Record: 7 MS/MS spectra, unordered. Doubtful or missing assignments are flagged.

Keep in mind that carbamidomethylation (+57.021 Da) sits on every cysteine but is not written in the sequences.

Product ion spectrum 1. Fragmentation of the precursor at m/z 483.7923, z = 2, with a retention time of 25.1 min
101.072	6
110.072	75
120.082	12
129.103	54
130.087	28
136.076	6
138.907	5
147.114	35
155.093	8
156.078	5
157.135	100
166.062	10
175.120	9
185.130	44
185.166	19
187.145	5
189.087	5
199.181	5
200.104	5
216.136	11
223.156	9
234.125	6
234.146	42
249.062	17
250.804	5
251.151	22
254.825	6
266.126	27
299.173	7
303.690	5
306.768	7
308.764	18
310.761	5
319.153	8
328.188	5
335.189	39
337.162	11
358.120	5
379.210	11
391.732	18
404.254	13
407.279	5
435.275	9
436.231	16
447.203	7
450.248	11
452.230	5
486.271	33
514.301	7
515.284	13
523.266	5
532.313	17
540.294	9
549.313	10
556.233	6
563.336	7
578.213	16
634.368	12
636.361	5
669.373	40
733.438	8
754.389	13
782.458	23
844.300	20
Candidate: AIIHQAVSK - 0.99
Protein match: MICOS complex subunit MIC60 (MIC60, Q5A044)
Identified fragments:
ion	m/z
a2	157.135
imm H	110.072
y1-H2O	129.103
b2	185.130
y2	234.146
y6	669.373
y6++	335.189
y1	147.114
y1-NH3	130.087
internal HQ	266.126
y7	782.458
internal IH	251.151
y7++	391.732
y5	532.313
internal HQAV	436.231
y5-NH3	515.284
y4	404.254
b6	634.368
internal IHQ	379.210
internal IHQA	450.248
y2-H2O	216.136
internal HQA	337.162
b4	435.275
internal IH-CO	223.156
b7	733.438
b5	563.336
y5-H2O	514.301
internal QAV	299.173
imm Q	101.072
a4	407.279
internal QA	200.104

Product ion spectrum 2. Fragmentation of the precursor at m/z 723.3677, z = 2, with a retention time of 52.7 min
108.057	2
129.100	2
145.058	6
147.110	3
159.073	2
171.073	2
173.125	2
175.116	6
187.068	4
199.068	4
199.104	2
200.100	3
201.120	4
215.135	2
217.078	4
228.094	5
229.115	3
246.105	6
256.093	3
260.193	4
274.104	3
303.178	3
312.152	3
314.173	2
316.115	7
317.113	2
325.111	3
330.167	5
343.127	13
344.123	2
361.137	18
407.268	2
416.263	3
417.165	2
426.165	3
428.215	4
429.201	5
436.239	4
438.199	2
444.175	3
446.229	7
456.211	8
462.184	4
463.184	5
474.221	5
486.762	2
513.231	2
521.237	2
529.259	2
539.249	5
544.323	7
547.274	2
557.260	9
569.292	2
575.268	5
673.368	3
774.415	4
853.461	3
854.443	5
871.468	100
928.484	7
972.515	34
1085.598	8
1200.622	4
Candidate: SGTDLTPTEQLQR - 0.99
Protein match: MICOS complex subunit MIC60 (MIC60, Q5A044)
Identified fragments:
ion	m/z
y7	871.468
y8	972.515
b4	361.137
b4-H2O	343.127
b6-H2O	557.260
b5-H2O	456.211
y9	1085.598
a5	446.229
y4	544.323
b5	474.221
internal TDL	330.167
b6	575.268
y7-NH3	854.443
internal TPTE	429.201
y10	1200.622
y7++	436.239
y6	774.415
y2	303.178
y5	673.368
y7-H2O	853.461
internal GTD	274.104
y3	416.263
internal GTD-H2O	256.093
y8++	486.762
a6	547.274
internal PTEQL	569.292

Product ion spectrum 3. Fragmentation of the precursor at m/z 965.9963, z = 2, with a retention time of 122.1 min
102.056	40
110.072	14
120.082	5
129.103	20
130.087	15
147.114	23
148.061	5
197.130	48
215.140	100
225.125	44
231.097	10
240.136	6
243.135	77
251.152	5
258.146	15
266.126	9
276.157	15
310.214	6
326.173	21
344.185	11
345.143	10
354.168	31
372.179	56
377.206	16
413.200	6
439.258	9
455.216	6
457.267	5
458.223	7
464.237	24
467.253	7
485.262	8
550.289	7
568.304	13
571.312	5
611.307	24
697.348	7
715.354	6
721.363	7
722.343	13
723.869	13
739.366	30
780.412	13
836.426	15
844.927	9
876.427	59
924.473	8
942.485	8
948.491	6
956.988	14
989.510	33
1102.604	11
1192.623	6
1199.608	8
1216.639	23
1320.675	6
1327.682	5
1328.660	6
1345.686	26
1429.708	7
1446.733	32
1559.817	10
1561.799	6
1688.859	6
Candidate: ELELTENLLHQFSTEK - 0.50; else EIELTENLLHQFSTEK - 0.50
These differ only by I and L, which have the same mass.
Identified fragments (best match):
ion	m/z
a2	215.140
b2	243.135
y7	876.427
b3	372.179
b2-H2O	225.125
a1	102.056
y8	989.510
y12	1446.733
b3-H2O	354.168
y6	739.366
y11	1345.686
y5	611.307
y4	464.237
y10	1216.639
y1	147.114
y1-H2O	129.103
y3	377.206
y1-NH3	130.087
y2-H2O	258.146
y2	276.157
y14-NH3++	836.426
imm H	110.072
p-H2O++	956.988
b5-H2O	568.304
y13++	780.412
y6-NH3	722.343
y12++	723.869
a3	344.185
y9	1102.604
y13	1559.817
internal TE	231.097
internal TEN	345.143
y14++	844.927
internal HQ	266.126
b8	942.485
b8-H2O	924.473
b4	485.262
y10-NH3	1199.608
internal LTEN	458.223
y12-NH3	1429.708
b4-H2O	467.253
b6-H2O	697.348
y11-NH3	1328.660
y14	1688.859
b6	715.354
b10	1192.623
b11	1320.675
y11-H2O	1327.682
internal LH	251.152
a4	457.267
imm F	120.082

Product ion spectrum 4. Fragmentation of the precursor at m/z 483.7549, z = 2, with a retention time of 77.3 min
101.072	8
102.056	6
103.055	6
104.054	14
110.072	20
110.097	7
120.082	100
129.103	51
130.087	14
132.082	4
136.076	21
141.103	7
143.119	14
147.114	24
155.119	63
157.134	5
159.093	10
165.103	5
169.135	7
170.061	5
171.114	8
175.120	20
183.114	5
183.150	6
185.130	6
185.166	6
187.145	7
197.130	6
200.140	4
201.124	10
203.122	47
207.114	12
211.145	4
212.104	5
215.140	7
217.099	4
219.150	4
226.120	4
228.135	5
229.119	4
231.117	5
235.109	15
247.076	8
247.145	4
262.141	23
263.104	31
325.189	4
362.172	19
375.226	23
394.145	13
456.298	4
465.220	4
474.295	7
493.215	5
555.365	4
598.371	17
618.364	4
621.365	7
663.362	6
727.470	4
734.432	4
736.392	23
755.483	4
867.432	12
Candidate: VMDFVIDK - 0.99
Protein match: MICOS complex subunit MIC60 (MIC60, Q5A044)
Identified fragments:
ion	m/z
imm F	120.082
y1-H2O	129.103
a2	203.122
y1	147.114
y2	262.141
y6	736.392
y3	375.226
internal DFV	362.172
imm M	104.054
y1-NH3	130.087
internal MDF	394.145
y7	867.432
y5	621.365
y4	474.295
b4	493.215
b2	231.117
a4	465.220

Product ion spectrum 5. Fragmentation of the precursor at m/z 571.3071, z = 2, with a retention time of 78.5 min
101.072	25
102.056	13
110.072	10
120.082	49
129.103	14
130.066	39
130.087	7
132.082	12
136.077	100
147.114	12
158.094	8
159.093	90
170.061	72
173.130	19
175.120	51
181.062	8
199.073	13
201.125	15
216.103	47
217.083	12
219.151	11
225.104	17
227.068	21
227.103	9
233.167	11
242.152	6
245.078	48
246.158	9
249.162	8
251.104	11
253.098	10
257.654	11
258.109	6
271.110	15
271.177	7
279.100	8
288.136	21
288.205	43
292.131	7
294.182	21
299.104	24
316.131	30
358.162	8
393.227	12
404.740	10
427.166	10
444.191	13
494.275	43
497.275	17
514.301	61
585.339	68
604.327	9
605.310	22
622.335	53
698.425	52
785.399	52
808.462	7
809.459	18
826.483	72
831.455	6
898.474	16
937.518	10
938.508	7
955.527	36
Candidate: WEQLAPELR - 0.99
Protein match: MICOS complex subunit MIC60 (MIC60, Q5A044)
Identified fragments:
ion	m/z
imm W	159.093
y7	826.483
y5	585.339
y4	514.301
y6	698.425
y1	175.120
y2	288.205
y8	955.527
b2	316.131
imm Q	101.072
a2	288.136
y7-NH3	809.459
y4-NH3	497.275
b3	444.191
imm E	102.056
y4++	257.654
b3-NH3	427.166
y8-H2O	937.518
y7-H2O++	404.740
internal PE	227.103
y1-NH3	158.094
y8-NH3	938.508
y2-NH3	271.177
internal QL	242.152
internal EQ	258.109

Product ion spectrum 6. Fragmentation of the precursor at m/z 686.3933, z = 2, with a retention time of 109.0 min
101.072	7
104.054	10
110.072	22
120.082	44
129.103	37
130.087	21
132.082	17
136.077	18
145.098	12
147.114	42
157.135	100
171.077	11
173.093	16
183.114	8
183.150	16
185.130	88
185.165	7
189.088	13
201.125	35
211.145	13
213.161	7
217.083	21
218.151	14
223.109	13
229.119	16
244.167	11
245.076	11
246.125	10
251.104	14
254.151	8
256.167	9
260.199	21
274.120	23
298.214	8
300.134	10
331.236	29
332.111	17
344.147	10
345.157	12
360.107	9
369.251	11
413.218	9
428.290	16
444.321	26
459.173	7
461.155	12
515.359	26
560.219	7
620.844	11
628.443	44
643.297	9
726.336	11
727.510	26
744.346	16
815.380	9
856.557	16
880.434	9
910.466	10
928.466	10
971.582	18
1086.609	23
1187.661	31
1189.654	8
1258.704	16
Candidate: IATDDEVLALAIK - 0.99
Protein match: MICOS complex subunit MIC60 (MIC60, Q5A044)
Identified fragments:
ion	m/z
a2	157.135
b2	185.130
y6	628.443
y1	147.114
y1-H2O	129.103
internal EV-CO	201.125
y11	1187.661
y3	331.236
y5	515.359
y7	727.510
y4	444.321
y10	1086.609
y2	260.199
internal TD	217.083
y1-NH3	130.087
y9	971.582
internal TDD	332.111
y8	856.557
internal EV	229.119
y12	1258.704
internal AT	173.093
b7	744.346
internal TD-CO	189.088
internal AT-CO	145.098
internal TDDE	461.155
internal DE	245.076
y12-H2O++	620.844
b7-H2O	726.336
internal LALA	369.251
b9	928.466
internal DEV	344.147
internal ALA	256.167
internal DDE	360.107
internal LAL	298.214
internal VL-CO	185.165
internal VL	213.161
internal DDEV	459.173

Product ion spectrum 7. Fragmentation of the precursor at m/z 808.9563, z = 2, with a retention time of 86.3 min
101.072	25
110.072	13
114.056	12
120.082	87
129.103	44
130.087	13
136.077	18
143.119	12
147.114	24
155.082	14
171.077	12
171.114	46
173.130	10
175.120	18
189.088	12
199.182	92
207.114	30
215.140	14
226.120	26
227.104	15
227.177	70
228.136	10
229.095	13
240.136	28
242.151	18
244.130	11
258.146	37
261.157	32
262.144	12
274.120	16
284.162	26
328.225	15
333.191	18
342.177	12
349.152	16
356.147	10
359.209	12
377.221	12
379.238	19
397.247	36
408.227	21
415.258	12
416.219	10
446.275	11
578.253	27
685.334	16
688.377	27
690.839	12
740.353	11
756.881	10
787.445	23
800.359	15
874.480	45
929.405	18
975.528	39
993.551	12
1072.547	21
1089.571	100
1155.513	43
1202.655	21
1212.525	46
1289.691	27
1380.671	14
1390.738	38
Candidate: LITSINTSVNQLASR - 0.99
Protein match: MICOS complex subunit MIC60 (MIC60, Q5A044)
Identified fragments:
ion	m/z
y10	1089.571
a2	199.182
b2	227.177
y8	874.480
y9	975.528
y13	1390.738
b4-H2O	397.247
y6	688.377
y12	1289.691
imm Q	101.072
y7	787.445
y10-NH3	1072.547
y11	1202.655
y3	333.191
y1	175.120
b3	328.225
b4	415.258
internal VNQ	342.177
y4	446.275
internal TSIN	416.219
Probably mixed in: IGSFGPEEDNYFNK [z=2] - y1 147.114, b2 171.114, b3 258.146, y2 261.157, y3 408.227, y5 685.334, y6 800.359, y7 929.405, y10 1212.525

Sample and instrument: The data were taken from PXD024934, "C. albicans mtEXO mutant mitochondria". In terms of species, the sample is from Candida albicans. Enzymatic digestion was performed using trypsin. Mass spectrometer LTQ Orbitrap Elite, fragmentation HCD.